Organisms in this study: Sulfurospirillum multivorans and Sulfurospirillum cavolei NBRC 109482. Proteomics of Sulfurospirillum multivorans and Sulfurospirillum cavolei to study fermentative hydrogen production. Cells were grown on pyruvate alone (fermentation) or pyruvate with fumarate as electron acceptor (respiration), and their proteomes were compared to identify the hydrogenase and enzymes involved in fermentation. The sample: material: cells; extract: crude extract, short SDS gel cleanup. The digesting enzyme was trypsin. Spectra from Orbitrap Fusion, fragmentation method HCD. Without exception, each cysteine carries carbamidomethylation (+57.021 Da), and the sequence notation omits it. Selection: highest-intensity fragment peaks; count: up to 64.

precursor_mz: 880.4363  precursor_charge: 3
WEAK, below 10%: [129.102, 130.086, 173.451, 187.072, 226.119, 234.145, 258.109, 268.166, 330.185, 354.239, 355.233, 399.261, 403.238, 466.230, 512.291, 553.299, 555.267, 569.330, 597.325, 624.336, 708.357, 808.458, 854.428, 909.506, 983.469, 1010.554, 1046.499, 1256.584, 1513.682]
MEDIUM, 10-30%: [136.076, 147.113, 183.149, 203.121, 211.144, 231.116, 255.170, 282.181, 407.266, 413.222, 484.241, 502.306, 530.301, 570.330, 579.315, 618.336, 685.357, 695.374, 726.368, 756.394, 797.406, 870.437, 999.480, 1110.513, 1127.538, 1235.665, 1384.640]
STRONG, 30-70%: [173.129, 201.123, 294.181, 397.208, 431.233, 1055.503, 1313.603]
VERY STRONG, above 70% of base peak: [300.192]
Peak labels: 147.11 -> y1 | 294.18 -> y2 | 407.27 -> y3 | 570.33 -> y4 | 685.36 -> y5 | 756.39 -> y6 | 870.44 -> y7 | 999.48 -> y8 | 1127.54 -> y9 | 1256.58 -> y10 | 1313.60 -> y11 | 1384.64 -> y12 | 1513.68 -> y13 | 1055.50 -> y19++ | 201.12 -> b2 | 300.19 -> b3 | 431.23 -> b4 | 530.30 -> b5 | 129.10 -> y1-H2O | 130.09 -> y1-NH3 | 553.30 -> y4-NH3 | 1110.51 -> y9-NH3 | 555.27 -> y9-H2O++ | 1046.50 -> y19-H2O++ | 282.18 -> b3-H2O | 413.22 -> b4-H2O | 512.29 -> b5-H2O | 173.13 -> a2 | 403.24 -> a4 | 502.31 -> a5 | 183.15 -> internal PL-CO | 187.07 -> internal GE | 203.12 -> internal VM-CO | 211.14 -> internal PL | 231.12 -> internal VM | 258.11 -> internal EQ | 268.17 -> internal PLG | 330.19 -> internal VMV | 397.21 -> internal PLGE | 484.24 -> internal PLGES | 597.33 -> internal PLGESL | 136.08 -> immonium Y
ID: SLVMVPLGESLEAGEQENADYLFK, almost certain
Chemical formula: C117H183N27O40S
Monoisotopic mass: 2638.2836 Da
Error: +1.3 ppm
Matched intensity: 81%
Cleavages seen: 17 of 23
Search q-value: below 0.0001
Protein match: Pyruvate-ferredoxin/flavodoxin oxidoreductase (por, A0AA86AQI5)
Species: Sulfurospirillum multivorans
Order not fixed by the main ion series: S1-L2, P6-L11
Probably mixed in: ESFEGALLLNTDLPQTTLAAGYVSK/3 at m/z 880.13, with 234.15 -> y2 | 624.34 -> y6 | 695.37 -> y7 | 808.46 -> y8 | 909.51 -> y9 | 1010.55 -> y10 | 1235.67 -> y12